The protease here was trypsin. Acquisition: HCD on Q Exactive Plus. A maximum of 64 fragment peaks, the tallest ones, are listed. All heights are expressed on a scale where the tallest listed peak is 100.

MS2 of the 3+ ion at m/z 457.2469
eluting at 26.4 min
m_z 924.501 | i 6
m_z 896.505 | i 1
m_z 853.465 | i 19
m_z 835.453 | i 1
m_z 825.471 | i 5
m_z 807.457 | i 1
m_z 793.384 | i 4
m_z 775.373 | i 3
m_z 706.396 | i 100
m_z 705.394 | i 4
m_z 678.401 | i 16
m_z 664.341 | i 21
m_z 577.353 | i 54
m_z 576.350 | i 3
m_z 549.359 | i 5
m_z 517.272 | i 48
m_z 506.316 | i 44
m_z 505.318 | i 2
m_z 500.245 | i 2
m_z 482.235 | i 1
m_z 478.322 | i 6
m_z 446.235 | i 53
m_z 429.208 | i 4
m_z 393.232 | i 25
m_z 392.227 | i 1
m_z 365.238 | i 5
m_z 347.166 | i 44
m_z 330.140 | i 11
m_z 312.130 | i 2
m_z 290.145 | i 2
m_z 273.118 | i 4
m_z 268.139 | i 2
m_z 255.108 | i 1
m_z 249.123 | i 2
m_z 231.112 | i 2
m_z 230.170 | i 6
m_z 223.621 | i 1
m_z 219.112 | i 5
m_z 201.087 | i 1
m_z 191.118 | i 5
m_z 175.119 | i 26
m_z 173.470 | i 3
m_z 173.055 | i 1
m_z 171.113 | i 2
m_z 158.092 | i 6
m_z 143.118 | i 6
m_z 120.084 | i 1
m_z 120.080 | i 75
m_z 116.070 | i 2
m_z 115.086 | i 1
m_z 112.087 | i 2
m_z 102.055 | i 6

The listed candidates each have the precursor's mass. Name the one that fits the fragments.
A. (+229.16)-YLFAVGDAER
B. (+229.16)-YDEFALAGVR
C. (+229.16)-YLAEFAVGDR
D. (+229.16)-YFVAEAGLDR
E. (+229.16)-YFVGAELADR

(+229.16)-YLAEFAVGDR, labeled C.

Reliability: 0.99
Peak assignments:
| m/z | ion |
|---|---|
| 706.396 | b4 |
| 120.080 | imm. F |
| 577.353 | b3 |
| 446.235 | y4 |
| 517.272 | y5 |
| 347.166 | y3 |
| 506.316 | b2 |
| 175.119 | y1 |
| 393.232 | b1 |
| 664.341 | y6 |
| 853.465 | b5 |
| 678.401 | a4 |
| 330.140 | y3-NH3 |
| 158.092 | y1-NH3 |
| 924.501 | b6 |
| 230.170 | whole tag |
| 102.055 | imm. E |
| 143.118 | AV-CO internal |
| 478.322 | a2 |
| 365.238 | a1 |
| 825.471 | a5 |
| 191.118 | FA-CO internal |
| 549.359 | a3 |
| 219.112 | FA internal |
| 429.208 | y4-NH3 |
| 273.118 | y2-NH3 |
| 793.384 | y7 |
| 775.373 | y7-H2O |
| 171.113 | AV internal |
| 500.245 | y5-NH3 |
| 290.145 | y2 |
| 112.087 | imm. R-NH3 |
| 201.087 | AE internal |
| 835.453 | b5-H2O |
| 173.055 | GD internal |
| 223.621 | y4++ |
| 896.505 | a6 |